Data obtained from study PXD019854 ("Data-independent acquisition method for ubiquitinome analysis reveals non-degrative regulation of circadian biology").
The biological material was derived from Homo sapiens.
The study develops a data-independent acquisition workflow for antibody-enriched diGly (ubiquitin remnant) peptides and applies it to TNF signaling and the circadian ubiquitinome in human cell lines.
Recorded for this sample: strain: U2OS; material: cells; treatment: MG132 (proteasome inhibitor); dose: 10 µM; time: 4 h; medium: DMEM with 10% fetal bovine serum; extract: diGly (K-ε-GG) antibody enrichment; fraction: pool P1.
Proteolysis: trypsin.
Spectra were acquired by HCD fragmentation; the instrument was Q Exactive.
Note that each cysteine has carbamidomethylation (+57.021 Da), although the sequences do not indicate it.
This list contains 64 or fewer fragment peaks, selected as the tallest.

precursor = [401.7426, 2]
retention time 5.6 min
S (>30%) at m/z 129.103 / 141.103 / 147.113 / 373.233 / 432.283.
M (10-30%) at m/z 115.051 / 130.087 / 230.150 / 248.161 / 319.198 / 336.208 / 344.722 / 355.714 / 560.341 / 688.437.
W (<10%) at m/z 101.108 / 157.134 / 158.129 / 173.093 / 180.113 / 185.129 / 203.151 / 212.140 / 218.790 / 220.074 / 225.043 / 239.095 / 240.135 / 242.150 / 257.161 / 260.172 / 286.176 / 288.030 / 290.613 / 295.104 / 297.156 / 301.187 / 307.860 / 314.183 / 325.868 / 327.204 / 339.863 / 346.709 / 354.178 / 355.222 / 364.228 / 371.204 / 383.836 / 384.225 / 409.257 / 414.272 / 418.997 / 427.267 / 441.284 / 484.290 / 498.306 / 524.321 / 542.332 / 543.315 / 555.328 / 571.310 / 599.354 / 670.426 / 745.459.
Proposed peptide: NKAGVSVK
Confidence: 75%
Not ruled out: GGALKQTK (prob. 20%)
Another sequence also explains some of the peaks.
Precursor neutral mass: 801.471 Da
Peak identities (best match):
| m/z | ion |
|---|---|
| 147.113 | y1 +K |
| 432.283 | y4 +VSV |
| 560.341 | y6 +AG |
| 688.437 | y7 +K |
| 344.722 | y7^2+ |
| 314.183 | b3 +NKA |
| 371.204 | b4 +G |
| 129.103 | y1-H2O |
| 130.087 | y1-NH3 |
| 414.272 | y4-H2O |
| 542.332 | y6-H2O |
| 543.315 | y6-NH3 |
| 670.426 | y7-H2O |
| 336.208 | y7-NH3^2+ |
| 297.156 | b3-NH3 |
| 354.178 | b4-NH3 |
| 257.161 | KAG internal |
| 286.176 | VSV internal |
| 101.108 | immonium K |